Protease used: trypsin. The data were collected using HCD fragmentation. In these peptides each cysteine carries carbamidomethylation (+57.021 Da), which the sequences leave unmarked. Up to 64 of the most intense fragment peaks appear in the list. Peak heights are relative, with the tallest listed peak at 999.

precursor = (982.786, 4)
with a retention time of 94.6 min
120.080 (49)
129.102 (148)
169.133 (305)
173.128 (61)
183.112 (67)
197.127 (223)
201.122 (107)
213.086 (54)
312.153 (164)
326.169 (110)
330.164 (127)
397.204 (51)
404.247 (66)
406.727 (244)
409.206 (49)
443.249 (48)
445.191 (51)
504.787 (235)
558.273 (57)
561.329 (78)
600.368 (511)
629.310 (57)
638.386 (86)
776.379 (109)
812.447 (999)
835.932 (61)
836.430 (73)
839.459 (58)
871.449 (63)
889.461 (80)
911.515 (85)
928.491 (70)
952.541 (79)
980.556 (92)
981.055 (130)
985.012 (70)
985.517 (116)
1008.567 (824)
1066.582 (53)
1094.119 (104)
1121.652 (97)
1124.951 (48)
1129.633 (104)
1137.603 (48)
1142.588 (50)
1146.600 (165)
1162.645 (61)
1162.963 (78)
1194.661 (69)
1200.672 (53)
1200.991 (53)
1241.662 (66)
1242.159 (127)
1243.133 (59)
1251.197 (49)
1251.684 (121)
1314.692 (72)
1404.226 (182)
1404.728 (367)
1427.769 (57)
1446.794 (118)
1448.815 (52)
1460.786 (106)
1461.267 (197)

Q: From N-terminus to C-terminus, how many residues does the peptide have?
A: The peptide has 36 residues.

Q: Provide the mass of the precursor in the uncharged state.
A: 3927.115 Da; that is (m/z − 1.00728) times 4.

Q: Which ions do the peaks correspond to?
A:
imm. F 120.080
y1-H2O 129.102
int PV-CO 169.133
a2 173.128
b2-H2O 183.112
int PV 197.127
b2 201.122
int PD 213.086
b3-H2O 312.153
int PLD 326.169
b3 330.164
int APLD 397.204
y3 404.247
y7++ 406.727
int PVPD 409.206
b4 443.249
int SELD 445.191
y9++ 504.787
b5 558.273
y10++ 561.329
y5 600.368
b6 629.310
b7 776.379
y7 812.447
b15++ 835.932
b15++ 13C 836.430
b16++ 871.449
b8 889.461
y8 911.515
y18++ 980.556
y18++ 13C 981.055
b18++ 985.012
b18++ 13C 985.517
y9 1008.567
y20++ 1094.119
y10 1121.652
y21++ 1129.633
b10 1146.600
b23++ 1241.662
b23++ 13C 1242.159
b12 1314.692
b26++ 1404.226
b26++ 13C 1404.728
b13 1427.769
b27++ 1460.786

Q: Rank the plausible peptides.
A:
1) ISELDAFLKEPALNEANLSNLKAPLDIPVPDPVKEK (99%)

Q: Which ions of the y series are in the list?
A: y3, y5, y7, y8, y9, y10, y18, y20 and y21.